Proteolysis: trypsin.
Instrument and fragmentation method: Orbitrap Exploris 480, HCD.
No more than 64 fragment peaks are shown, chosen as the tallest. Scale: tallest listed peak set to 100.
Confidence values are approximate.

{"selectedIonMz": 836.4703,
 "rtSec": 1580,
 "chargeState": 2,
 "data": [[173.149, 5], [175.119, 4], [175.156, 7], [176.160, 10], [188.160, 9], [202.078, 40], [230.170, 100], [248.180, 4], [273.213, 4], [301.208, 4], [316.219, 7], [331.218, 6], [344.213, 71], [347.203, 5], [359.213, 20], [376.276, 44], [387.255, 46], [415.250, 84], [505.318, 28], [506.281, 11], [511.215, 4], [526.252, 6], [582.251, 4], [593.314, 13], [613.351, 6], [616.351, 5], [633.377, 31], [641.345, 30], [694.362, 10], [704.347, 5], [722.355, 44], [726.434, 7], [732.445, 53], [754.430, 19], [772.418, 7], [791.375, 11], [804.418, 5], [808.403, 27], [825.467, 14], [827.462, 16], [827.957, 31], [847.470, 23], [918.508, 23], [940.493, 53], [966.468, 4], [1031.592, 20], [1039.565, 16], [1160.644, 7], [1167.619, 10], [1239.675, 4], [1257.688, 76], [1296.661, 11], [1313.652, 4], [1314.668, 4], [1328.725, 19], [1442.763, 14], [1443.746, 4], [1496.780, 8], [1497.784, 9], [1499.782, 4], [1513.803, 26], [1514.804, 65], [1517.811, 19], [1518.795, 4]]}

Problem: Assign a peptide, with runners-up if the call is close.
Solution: (tmt)-NAPELADVQEK(tmt)
Chance of being right: 0.99

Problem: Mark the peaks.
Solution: 376.276 [y1]; 505.318 [y2]; 633.377 [y3]; 732.445 [y4]; 847.470 [y5]; 918.508 [y6]; 1031.592 [y7]; 1160.644 [y8]; 1257.688 [y9]; 1328.725 [y10]; 344.213 [b1]; 415.250 [b2]; 641.345 [b4]; 754.430 [b5]; 825.467 [b6]; 940.493 [b7]; 1039.565 [b8]; 1167.619 [b9]; 1296.661 [b10]; 616.351 [y3-NH3]; 1239.675 [y9-H2O]; 316.219 [a1]; 387.255 [a2]; 613.351 [a4]; 726.434 [a5]; 827.462 [prec-H2O^2+]; 827.957 [prec-NH3^2+]; 526.252 [int. PELAD]; 230.170 [intact tag]

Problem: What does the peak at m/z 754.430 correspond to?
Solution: Ion: b5. m/z: 754.430. Corresponds to the first 5 residues (NAPEL), charge 1+.